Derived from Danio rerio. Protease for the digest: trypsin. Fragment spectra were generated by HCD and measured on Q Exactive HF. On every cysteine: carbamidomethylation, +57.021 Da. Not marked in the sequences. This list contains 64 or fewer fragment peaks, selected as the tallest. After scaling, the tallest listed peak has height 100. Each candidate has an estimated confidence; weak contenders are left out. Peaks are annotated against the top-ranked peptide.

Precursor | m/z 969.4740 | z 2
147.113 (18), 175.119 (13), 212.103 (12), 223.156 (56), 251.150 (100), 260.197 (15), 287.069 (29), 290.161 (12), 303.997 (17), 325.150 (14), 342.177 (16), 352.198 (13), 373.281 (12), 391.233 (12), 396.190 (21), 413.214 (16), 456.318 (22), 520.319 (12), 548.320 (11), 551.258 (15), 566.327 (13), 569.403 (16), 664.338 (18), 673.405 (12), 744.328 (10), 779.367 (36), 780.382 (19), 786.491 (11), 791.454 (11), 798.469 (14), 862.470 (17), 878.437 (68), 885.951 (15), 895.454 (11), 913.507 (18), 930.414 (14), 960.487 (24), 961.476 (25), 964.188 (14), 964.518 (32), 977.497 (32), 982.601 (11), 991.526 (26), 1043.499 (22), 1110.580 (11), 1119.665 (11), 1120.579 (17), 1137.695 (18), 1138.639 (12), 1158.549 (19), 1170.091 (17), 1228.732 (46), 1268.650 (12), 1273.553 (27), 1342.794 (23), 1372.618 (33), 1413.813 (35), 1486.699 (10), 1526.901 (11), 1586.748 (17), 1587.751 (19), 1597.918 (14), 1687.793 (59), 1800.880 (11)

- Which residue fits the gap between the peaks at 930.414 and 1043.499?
  Subtraction gives 113.085, which matches the residue mass of leucine or isoleucine (L/I) (113.084).

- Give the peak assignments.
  {"175.119": "y1", "744.328": "y6", "930.414": "y7", "1043.499": "y8", "1273.553": "y10", "1372.618": "y11", "1586.748": "y13", "1687.793": "y14", "1800.880": "y15", "251.150": "b2", "352.198": "b3", "566.327": "b5", "895.454": "b8", "548.320": "b5-H2O", "223.156": "a2", "1587.751": "y13 iso1"}

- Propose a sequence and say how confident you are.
  HLTTLVDDIWYYAGDR [confident, 99%]
Another precursor seems to contribute: QNVAIANPALGVSVLTPFK [z=2] - y1 147.113, b3 342.177, y3 391.233, b4 413.214, y12 1228.732, y14 1413.813, y15 1526.901